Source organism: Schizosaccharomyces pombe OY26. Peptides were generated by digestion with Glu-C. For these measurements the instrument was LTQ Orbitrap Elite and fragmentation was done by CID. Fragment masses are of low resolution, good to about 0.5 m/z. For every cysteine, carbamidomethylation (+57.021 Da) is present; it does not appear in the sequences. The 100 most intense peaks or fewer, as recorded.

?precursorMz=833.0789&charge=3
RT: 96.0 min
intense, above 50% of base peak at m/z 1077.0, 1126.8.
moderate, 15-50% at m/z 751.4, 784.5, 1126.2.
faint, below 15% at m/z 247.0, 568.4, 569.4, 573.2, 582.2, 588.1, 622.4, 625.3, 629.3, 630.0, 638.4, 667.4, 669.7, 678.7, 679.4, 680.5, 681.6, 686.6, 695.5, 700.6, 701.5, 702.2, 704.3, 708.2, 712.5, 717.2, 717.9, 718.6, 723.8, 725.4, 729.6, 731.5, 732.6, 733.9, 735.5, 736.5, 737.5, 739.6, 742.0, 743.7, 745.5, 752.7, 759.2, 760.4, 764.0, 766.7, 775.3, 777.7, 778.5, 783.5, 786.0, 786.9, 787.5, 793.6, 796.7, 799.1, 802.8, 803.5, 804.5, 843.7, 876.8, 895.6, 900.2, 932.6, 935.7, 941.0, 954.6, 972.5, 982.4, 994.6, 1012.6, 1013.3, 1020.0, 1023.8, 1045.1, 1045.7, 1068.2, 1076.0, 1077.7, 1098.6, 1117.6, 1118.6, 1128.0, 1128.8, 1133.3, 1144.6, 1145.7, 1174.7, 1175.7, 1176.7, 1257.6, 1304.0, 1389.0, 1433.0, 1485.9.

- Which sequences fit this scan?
  DARGSEINWDLVESPKPEQVVE
Probability correct: 99%

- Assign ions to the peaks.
  247.0 -> y2 | 629.3 -> b11^2+ | 786.9 -> b14^2+ | 1077.0 -> b19^2+ | 1126.2 -> b20^2+ | 751.4 -> b20^3+ | 1175.7 -> b21^2+ | 784.5 -> b21^3+ | 932.6 -> y16-H2O^2+

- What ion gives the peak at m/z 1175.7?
  m/z 1175.7 = b21^2+; the first 21 residues (DARGSEINWDLVESPKPEQVV), charge 2+.

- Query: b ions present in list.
  b11, b14, b19, b20 and b21.